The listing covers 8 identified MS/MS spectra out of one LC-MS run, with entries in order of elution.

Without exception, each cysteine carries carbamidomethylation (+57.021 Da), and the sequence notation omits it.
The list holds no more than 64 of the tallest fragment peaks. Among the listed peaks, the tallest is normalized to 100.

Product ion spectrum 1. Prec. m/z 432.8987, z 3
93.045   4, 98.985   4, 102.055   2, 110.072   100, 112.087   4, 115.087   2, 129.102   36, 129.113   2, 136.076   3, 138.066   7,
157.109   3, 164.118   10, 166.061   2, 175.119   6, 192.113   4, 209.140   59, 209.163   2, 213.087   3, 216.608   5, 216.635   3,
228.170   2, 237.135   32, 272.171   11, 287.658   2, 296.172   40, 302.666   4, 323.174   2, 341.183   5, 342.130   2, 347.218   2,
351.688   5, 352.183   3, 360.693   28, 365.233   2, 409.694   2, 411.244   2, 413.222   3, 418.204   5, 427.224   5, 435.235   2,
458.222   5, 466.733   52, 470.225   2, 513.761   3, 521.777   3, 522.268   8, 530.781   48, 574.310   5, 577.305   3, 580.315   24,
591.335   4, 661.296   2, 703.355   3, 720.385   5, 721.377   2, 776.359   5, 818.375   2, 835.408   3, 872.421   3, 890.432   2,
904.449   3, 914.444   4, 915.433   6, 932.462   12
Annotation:
m/z 175.12: y1 +R
m/z 272.17: y2 +P
m/z 591.34: y4 +YR
m/z 296.17: y4^2+
m/z 720.39: y5 +E
m/z 360.69: y5^2+
m/z 835.41: y6 +D
m/z 418.20: y6^2+
m/z 932.46: y7 +P
m/z 466.73: y7^2+
m/z 530.78: y8^2+ +K
m/z 580.32: y9^2+ +V
m/z 237.14: b2 +HV
m/z 365.23: b3 +K
m/z 577.31: b5 +PD
m/z 157.11: y1-H2O
m/z 411.24: y3-NH3
m/z 574.31: y4-NH3
m/z 287.66: y4-NH3^2+
m/z 703.36: y5-NH3
m/z 351.69: y5-H2O^2+
m/z 352.18: y5-NH3^2+
m/z 818.38: y6-NH3
m/z 409.69: y6-NH3^2+
m/z 914.44: y7-H2O
m/z 915.43: y7-NH3
m/z 458.22: y7-NH3^2+
m/z 521.78: y8-H2O^2+
m/z 522.27: y8-NH3^2+
m/z 347.22: b3-H2O
m/z 209.14: a2
m/z 427.22: prec-NH3^3+
m/z 213.09: internal PD
m/z 228.17: internal VK
m/z 341.18: internal KPD
m/z 342.13: internal PDE
m/z 470.23: internal KPDE
m/z 661.30: internal PDEYR
m/z 102.06: immonium E
m/z 110.07: immonium H
m/z 112.09: immonium R-NH3
m/z 129.11: immonium R
m/z 136.08: immonium Y
Candidate sequences: {"HVKPDEYRPR": "secure"}
Precursor error: +0.6 ppm
Bonds covered: 8 of 9
Precursor neutral mass: 1295.674 Da

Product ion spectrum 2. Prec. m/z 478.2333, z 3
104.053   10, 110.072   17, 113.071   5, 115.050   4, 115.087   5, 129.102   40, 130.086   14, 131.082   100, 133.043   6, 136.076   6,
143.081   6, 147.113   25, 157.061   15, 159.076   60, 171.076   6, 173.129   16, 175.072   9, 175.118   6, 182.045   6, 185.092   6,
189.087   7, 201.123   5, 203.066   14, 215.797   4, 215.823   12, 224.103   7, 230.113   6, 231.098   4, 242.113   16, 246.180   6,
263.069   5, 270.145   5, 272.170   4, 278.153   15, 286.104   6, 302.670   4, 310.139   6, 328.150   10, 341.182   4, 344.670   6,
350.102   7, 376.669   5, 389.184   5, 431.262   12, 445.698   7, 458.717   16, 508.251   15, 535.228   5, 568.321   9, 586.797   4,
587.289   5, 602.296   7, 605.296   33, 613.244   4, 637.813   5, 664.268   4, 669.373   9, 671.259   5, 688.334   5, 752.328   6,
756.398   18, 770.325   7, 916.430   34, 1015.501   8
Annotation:
m/z 147.11: y1 +K
m/z 246.18: y2 +V
m/z 431.26: y4 +GQ
m/z 568.32: y5 +H
m/z 669.37: y6 +T
m/z 756.40: y7 +S
m/z 916.43: y8 +C
m/z 458.72: y8^2+
m/z 1015.50: y9 +V
m/z 508.25: y9^2+
m/z 602.30: y11^2+ +ST
m/z 637.81: y12^2+ +A
m/z 159.08: b2 +SA
m/z 230.11: b3 +A
m/z 129.10: y1-H2O
m/z 130.09: y1-NH3
m/z 131.08: a2
m/z 115.09: internal AA-CO
m/z 143.08: internal AA
m/z 171.08: internal ST-H2O
m/z 173.13: internal TV-CO
m/z 189.09: internal ST
m/z 201.12: internal TV
m/z 110.07: immonium H
m/z 133.04: immonium C(cam)
Candidate sequences: {"SAASTVCSTHGQVK": "secure"}
Precursor error: +0.3 ppm
Bonds covered: 10 of 13
Protein: Squamous cell carcinoma antigen (EmuJ_000931100, A0A068YA00)
Protein's organism: Echinococcus multilocularis
Precursor neutral mass: 1431.678 Da

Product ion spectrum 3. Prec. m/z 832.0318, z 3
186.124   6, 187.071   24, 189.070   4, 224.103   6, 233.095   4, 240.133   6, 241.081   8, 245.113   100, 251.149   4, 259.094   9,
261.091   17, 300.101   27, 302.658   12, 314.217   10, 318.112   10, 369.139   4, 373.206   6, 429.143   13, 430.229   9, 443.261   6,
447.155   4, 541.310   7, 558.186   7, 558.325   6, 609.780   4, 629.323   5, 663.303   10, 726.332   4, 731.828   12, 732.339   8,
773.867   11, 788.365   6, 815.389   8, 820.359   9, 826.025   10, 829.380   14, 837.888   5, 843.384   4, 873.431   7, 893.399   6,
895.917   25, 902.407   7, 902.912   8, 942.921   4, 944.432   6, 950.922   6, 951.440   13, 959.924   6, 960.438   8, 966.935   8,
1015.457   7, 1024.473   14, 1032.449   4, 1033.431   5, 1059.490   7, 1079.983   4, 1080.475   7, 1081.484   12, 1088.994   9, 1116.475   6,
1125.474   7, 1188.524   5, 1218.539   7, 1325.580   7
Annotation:
m/z 245.11: y2 +PE
m/z 373.21: y3 +K
m/z 430.23: y4 +G
m/z 558.33: y5 +K
m/z 873.43: y8 +GEE
m/z 1059.49: y10 +GE
m/z 1188.52: y11 +E
m/z 1325.58: y12 +H
m/z 663.30: y12^2+
m/z 731.83: y13^2+ +H
m/z 788.37: y14^2+ +L
m/z 895.92: y16^2+ +SQ
m/z 1024.47: y18^2+ +EQ
m/z 1088.99: y19^2+ +E
m/z 726.33: y19^3+
m/z 187.07: b2 +EG
m/z 318.11: b3 +M
m/z 447.16: b4 +E
m/z 1032.45: b9
m/z 1125.47: b20^2+
m/z 843.38: y15-H2O^2+
m/z 951.44: y17-NH3^2+
m/z 1015.46: y18-H2O^2+
m/z 1079.98: y19-H2O^2+
m/z 1080.48: y19-NH3^2+
m/z 300.10: b3-H2O
m/z 429.14: b4-H2O
m/z 558.19: b5-H2O
m/z 1116.48: b20-H2O^2+
m/z 826.03: prec-H2O^3+
m/z 186.12: internal KG
m/z 189.07: internal GM
m/z 233.10: internal ME-CO
m/z 241.08: internal EE-H2O
m/z 251.15: internal LH
m/z 259.09: internal EE
m/z 261.09: internal ME
m/z 314.22: internal KGK
m/z 443.26: internal EKGK
Candidate sequences: {"EGMEEQSQLHHEGEGEEKGKPE": "secure"}
Precursor error: +0.9 ppm
Bonds covered: 14 of 21
Protein: Expressed conserved protein (EmuJ_000907000, A0A068YDP8)
Protein's organism: Echinococcus multilocularis
Precursor neutral mass: 2493.074 Da

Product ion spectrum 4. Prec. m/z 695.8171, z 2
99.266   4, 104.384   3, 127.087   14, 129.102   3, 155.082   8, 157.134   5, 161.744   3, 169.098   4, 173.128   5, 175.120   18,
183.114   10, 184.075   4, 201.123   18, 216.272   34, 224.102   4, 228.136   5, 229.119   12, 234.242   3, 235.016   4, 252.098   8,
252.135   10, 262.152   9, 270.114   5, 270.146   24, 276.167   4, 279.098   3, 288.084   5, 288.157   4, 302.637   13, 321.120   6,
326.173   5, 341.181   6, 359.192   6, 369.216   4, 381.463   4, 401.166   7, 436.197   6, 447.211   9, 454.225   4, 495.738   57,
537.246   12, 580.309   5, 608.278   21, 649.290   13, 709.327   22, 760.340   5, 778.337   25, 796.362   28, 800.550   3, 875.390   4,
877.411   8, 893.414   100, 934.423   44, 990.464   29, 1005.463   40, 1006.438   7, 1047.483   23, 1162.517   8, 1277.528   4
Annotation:
m/z 175.12: y1 +R
m/z 276.17: y2 +T
m/z 436.20: y3 +C
m/z 537.25: y4 +T
m/z 608.28: y5 +A
m/z 709.33: y6 +T
m/z 796.36: y7 +S
m/z 893.41: y8 +P
m/z 447.21: y8^2+
m/z 990.46: y9 +P
m/z 495.74: y9^2+
m/z 1047.48: y10 +G
m/z 1162.52: y11 +D
m/z 1277.53: y12 +D
m/z 229.12: b2 +LD
m/z 401.17: b4 +DG
m/z 201.12: a2
m/z 127.09: internal GP-CO
m/z 155.08: internal GP
m/z 252.14: internal GPP
m/z 288.08: internal DDG
Candidate sequences: {"LDDGPPSTATCTR": "secure"}
Precursor error: +0.1 ppm
Bonds covered: 12 of 12
Protein: Pyruvate dehydrogenase E1 component subunit alpha (A0A068Y8I5)
Protein's organism: Echinococcus multilocularis
Precursor neutral mass: 1389.620 Da
Probable second peptide in the scan: VSTVAGVESNGESR [z=2] - y2 262.15, b3 288.16, y6 649.29, y7 778.34, y9 934.42, y10 1005.46

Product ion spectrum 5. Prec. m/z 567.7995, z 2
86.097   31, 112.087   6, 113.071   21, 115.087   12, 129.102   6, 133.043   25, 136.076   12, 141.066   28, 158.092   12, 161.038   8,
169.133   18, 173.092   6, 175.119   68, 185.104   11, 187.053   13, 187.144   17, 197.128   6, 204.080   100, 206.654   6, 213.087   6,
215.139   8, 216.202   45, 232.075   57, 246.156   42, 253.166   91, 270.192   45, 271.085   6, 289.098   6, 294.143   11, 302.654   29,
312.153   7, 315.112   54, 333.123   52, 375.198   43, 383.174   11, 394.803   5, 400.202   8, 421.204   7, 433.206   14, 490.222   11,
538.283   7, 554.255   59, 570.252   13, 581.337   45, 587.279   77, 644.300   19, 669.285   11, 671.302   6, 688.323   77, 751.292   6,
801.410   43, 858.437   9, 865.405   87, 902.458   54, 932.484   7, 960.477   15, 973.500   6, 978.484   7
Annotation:
m/z 175.12: y1 +R
m/z 554.26: y4 +YSE
m/z 669.29: y5 +D
m/z 865.41: y7 +PV
m/z 433.21: y7^2+
m/z 270.19: b2 +LR
m/z 581.34: b5 +PVD
m/z 960.48: b8 +YSE
m/z 158.09: y1-NH3
m/z 253.17: b2-NH3
m/z 932.48: a8
m/z 312.15: internal PVD
m/z 86.10: immonium L/I
m/z 112.09: immonium R-NH3
m/z 136.08: immonium Y
Candidate sequences: {"LRPVDYSER": "secure"}
Precursor error: +1.3 ppm
Bonds covered: 4 of 8
Protein: Large ribosomal subunit protein uL2 (EmuJ_000078000, A0A087VXK9)
Protein's organism: Echinococcus multilocularis
Precursor neutral mass: 1133.584 Da
Probable second peptide in the scan: CATITPDEAR [z=2] - b2 232.08, y2 246.16, b3 333.12, y3 375.20, y4 490.22, y5 587.28, y6 688.32, y7 801.41, y8 902.46, y9 973.50

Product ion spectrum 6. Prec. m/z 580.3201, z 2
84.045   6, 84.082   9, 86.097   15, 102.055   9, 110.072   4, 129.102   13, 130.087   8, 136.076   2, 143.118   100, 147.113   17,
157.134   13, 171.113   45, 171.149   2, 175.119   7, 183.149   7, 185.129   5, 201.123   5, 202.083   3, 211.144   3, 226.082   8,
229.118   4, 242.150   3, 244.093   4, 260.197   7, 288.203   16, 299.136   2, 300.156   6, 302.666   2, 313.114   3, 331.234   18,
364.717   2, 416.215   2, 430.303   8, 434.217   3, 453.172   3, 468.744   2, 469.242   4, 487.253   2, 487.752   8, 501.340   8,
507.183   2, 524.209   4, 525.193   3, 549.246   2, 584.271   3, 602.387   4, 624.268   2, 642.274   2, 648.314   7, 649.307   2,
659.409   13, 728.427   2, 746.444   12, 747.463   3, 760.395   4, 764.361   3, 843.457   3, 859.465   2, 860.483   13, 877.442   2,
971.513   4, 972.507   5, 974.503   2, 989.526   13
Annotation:
m/z 147.11: y1 +K
m/z 260.20: y2 +L
m/z 331.23: y3 +A
m/z 430.30: y4 +V
m/z 501.34: y5 +A
m/z 602.39: y6 +T
m/z 659.41: y7 +G
m/z 746.44: y8 +S
m/z 860.48: y9 +N
m/z 989.53: y10 +E
m/z 171.11: b2 +AV
m/z 300.16: b3 +E
m/z 129.10: y1-H2O
m/z 130.09: y1-NH3
m/z 728.43: y8-H2O
m/z 364.72: y8-H2O^2+
m/z 843.46: y9-NH3
m/z 971.51: y10-H2O
m/z 972.51: y10-NH3
m/z 642.27: b7-NH3
m/z 143.12: a2
m/z 157.13: internal AL-CO
m/z 185.13: internal AL
m/z 201.12: internal VE-CO
m/z 202.08: internal NS
m/z 226.08: internal EN-H2O
m/z 229.12: internal VE
m/z 242.15: internal AVA
m/z 244.09: internal EN
m/z 84.05: immonium E-H2O
m/z 84.08: immonium K-NH3
m/z 86.10: immonium L/I
m/z 102.06: immonium E
Candidate sequences: {"AVENSGTAVALK": "secure"}
Precursor error: +1.0 ppm
Bonds covered: 10 of 11
Protein: Proteasome subunit alpha type (EmuJ_000196100, A0A087W0U1)
Protein's organism: Echinococcus multilocularis
Precursor neutral mass: 1158.626 Da

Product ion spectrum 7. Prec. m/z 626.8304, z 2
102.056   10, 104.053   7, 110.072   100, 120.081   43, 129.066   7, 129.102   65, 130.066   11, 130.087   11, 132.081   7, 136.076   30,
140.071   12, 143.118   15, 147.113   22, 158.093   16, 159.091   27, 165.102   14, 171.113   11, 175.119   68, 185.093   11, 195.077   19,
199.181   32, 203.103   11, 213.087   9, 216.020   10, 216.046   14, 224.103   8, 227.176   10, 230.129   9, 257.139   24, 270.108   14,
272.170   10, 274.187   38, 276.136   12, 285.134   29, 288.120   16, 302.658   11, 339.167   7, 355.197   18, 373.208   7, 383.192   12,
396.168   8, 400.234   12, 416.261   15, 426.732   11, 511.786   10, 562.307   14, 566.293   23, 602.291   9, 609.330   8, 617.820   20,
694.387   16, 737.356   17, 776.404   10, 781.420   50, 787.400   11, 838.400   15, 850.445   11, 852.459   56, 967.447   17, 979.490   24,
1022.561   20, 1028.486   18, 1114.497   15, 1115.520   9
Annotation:
m/z 175.12: y1 +R
m/z 274.19: y2 +V
m/z 566.29: y4 +YE
m/z 694.39: y5 +K
m/z 781.42: y6 +S
m/z 852.46: y7 +A
m/z 426.73: y7^2+
m/z 1022.56: y9 +GL
m/z 511.79: y9^2+
m/z 562.31: y10^2+ +T
m/z 288.12: b3 +ETG
m/z 158.09: y1-NH3
m/z 213.09: b2-H2O
m/z 270.11: b3-H2O
m/z 383.19: b4-H2O
m/z 102.06: a1
m/z 203.10: a2
m/z 617.82: prec-H2O^2+
m/z 136.08: immonium Y
Candidate sequences: {"ETGLASKYEVR": "secure"}
Precursor error: +0.3 ppm
Bonds covered: 9 of 10
Protein: Protein disulfide-isomerase (EmuJ_000094600, A0A087VY02)
Protein's organism: Echinococcus multilocularis
Precursor neutral mass: 1251.646 Da

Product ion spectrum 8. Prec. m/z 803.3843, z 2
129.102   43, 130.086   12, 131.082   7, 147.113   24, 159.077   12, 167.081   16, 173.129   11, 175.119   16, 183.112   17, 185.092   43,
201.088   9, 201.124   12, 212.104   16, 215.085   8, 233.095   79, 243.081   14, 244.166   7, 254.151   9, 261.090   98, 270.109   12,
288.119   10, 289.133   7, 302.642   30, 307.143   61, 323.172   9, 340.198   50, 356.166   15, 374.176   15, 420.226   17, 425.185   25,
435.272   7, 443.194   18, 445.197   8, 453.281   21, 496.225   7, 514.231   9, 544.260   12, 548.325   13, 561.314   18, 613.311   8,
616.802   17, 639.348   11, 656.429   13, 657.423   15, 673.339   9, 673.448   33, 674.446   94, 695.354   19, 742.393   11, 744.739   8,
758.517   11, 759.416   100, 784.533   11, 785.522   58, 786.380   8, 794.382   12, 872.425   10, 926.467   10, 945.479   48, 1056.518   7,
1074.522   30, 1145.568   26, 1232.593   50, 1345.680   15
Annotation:
m/z 147.11: y1 +K
m/z 307.14: y2 +C
m/z 420.23: y3 +I
m/z 548.33: y4 +K
m/z 759.42: y6 +PN
m/z 945.48: y8 +GE
m/z 1074.52: y9 +E
m/z 1145.57: y10 +A
m/z 1232.59: y11 +S
m/z 616.80: y11^2+
m/z 1345.68: y12 +L
m/z 673.34: y12^2+
m/z 261.09: b2 +EM
m/z 374.18: b3 +L
m/z 129.10: y1-H2O
m/z 130.09: y1-NH3
m/z 289.13: y2-H2O
m/z 742.39: y6-NH3
m/z 1056.52: y9-H2O
m/z 243.08: b2-H2O
m/z 356.17: b3-H2O
m/z 443.19: b4-H2O
m/z 514.23: b5-H2O
m/z 233.10: a2
m/z 794.38: prec-H2O^2+
m/z 131.08: internal SA-CO
m/z 159.08: internal SA
m/z 173.13: internal LS-CO
m/z 183.11: internal LS-H2O
m/z 201.09: internal AE
m/z 201.12: internal LS
m/z 212.10: internal PN
m/z 270.11: internal SAE-H2O
m/z 288.12: internal SAE
m/z 340.20: internal PNK
m/z 453.28: internal PNKI
m/z 613.31: internal PNKIC
Candidate sequences: {"EMLSAEGEPNKICK": "secure"}
Precursor error: +0.1 ppm
Bonds covered: 10 of 13
Protein: Heat shock protein 90 (EmuJ_000008700, A0A087VWA8)
Protein's organism: Echinococcus multilocularis
Precursor neutral mass: 1604.754 Da

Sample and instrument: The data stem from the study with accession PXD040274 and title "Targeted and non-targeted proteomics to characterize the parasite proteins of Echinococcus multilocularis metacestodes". Origin (species): Echinococcus multilocularis. The study characterises the proteome of in vitro grown Echinococcus multilocularis metacestodes, comparing vesicle tissue, vesicle fluid and conditioned culture medium, plus vesicle fluid from infected mice, and uses targeted proteomics to follow uptake of HA-tagged antigen B subunits. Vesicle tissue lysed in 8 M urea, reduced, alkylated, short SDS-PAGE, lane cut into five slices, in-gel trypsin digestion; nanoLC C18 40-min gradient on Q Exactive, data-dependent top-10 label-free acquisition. Recorded for this sample: material: metacestode vesicle tissue; method: nanoLC C18, Q Exactive, data-dependent label-free. The digestion used trypsin. Fragmented by HCD.